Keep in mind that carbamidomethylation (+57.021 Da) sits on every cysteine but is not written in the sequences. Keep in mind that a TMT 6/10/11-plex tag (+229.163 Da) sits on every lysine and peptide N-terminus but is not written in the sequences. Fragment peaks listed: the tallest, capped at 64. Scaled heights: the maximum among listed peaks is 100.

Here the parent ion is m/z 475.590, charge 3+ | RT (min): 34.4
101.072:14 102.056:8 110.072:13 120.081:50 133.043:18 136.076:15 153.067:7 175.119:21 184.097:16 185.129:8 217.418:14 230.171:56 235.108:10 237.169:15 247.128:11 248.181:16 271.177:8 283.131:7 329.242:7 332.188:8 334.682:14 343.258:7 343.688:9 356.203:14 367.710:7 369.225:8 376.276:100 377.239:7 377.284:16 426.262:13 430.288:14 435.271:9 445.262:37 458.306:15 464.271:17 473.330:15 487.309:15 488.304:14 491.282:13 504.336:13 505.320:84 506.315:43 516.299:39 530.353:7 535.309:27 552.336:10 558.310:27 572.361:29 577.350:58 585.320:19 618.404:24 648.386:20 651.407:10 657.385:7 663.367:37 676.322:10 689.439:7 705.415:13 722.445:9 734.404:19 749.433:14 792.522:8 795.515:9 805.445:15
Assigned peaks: {"175.12": "y1 +R", "435.27": "y3 +FL", "506.32": "y4 +A", "577.35": "y5 +A", "648.39": "y6 +A", "749.43": "y7 +T", "445.26": "b3 +SAG", "516.30": "b4 +A", "676.32": "b5 +C", "271.18": "y2-NH3", "488.30": "a4", "120.08": "imm F", "133.04": "imm C(cam)", "230.17": "cleaved tag"}
Call: SAGACTAAAFLR
Estimated confidence: 99%
Modifications: only the fixed ones
Formula: C58[13C]4H102N17[15N]O18S
Share of listed intensity explained: 32%
Bonds covered: 8 of 11

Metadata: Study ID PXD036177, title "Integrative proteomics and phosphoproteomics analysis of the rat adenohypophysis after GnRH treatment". The specimen is from Rattus norvegicus. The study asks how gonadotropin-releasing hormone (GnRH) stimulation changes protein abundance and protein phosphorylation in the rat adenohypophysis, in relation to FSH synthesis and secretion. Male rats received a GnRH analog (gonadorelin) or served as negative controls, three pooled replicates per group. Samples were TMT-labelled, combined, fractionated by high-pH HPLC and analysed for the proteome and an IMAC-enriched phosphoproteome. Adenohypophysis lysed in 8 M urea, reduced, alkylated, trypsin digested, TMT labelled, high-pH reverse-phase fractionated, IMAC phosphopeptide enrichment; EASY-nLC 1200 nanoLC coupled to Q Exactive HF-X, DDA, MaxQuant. Cleaved with trypsin. Tandem mass spectra were obtained by HCD.